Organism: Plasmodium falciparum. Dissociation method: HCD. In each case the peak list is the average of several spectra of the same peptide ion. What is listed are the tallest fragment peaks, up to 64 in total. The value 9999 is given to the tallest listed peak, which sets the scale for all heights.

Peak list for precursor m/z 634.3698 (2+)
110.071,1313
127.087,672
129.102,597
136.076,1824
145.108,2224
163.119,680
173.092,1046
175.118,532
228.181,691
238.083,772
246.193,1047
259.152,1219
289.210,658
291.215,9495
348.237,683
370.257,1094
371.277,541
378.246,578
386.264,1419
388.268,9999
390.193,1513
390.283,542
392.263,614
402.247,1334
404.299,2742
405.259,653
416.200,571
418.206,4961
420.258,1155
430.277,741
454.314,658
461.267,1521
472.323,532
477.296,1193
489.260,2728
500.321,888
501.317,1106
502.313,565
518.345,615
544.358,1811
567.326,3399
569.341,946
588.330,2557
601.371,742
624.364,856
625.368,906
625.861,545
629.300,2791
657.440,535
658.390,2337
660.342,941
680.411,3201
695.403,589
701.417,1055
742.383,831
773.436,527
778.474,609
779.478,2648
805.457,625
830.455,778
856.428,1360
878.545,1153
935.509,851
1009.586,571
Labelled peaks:
291.215	y1+ +K(itraq4)
420.258	y2+ +E
567.326	y3+ +F
680.411	y4+ +L
779.478	y5+ +V
878.545	y6+ +V
1009.586	y7+ +M
259.152	b1+ +(itraq4)-N
390.193	b2+ +M
489.260	b3+ +V
588.330	b4+ +V
701.417	b5+ +L
402.247	y2-H2O+
461.267	a3+
625.368	precursor-H2O++
625.861	precursor-NH3++
145.108	cleaved tag
Proposed sequence: (itraq4)-NMVVLFEK(itraq4) (99%)
Modified residues: an iTRAQ 4-plex tag on the N-terminus and an iTRAQ 4-plex tag on K8; Formula: C53[13C]6H98N12[15N]2O14S; Monoisotopic mass: 1266.7250 Da; Share of listed intensity explained: 39%; Order taken from the database: none